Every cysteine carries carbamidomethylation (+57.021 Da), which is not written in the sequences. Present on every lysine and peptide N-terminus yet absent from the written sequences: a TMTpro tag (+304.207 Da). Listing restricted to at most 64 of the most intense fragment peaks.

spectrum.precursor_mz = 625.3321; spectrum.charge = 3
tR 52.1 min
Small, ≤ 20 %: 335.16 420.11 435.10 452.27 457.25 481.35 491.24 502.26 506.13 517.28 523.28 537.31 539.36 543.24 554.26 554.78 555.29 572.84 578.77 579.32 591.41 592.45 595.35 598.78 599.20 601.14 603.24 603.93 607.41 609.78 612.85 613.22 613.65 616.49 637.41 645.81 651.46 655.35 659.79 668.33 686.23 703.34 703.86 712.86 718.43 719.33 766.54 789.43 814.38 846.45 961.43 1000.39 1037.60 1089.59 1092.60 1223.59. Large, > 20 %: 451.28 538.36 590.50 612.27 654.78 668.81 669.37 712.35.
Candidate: ADVQAGDM[Oxidation]DISK
Probability: 0.99
Close rivals: -
Mods: oxidation on M8 | Molecular formula: C66[13C]14H134N16[15N]4O28S | Monoisotopic mass: 1872.9748 Da | Explained intensity: 62% | Bond coverage: 10 of 11 | Species: Streptomyces formicae | Neutral mass: 1872.974 Da
Labelled peaks:
451.28 → y1
452.27 → y1 13C
457.25 → y5²⁺
481.35 → b7²⁺
491.24 → b2
538.36 → y2
539.36 → y2 13C
543.24 → y7²⁺
554.78 → b8²⁺
578.77 → y8²⁺
590.50 → b3
591.41 → b3 13C
603.24 → b9-H2O²⁺
612.27 → b9²⁺
651.46 → y3
659.79 → b10-H2O²⁺
668.81 → b10²⁺
703.34 → b11-H2O²⁺
712.35 → b11²⁺
718.43 → b4
719.33 → b4 13C
766.54 → y4
789.43 → b5
846.45 → b6
961.43 → b7
1223.59 → b9

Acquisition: The sample is from Streptomyces formicae. Experimental condition: material: whole-cell biomass; medium: SFM agar; time: 5 days growth. The peptides result from digestion with trypsin. The instrument was Orbitrap Eclipse, and the fragmentation method was CID. Fragment m/z values are accurate only to about 0.5.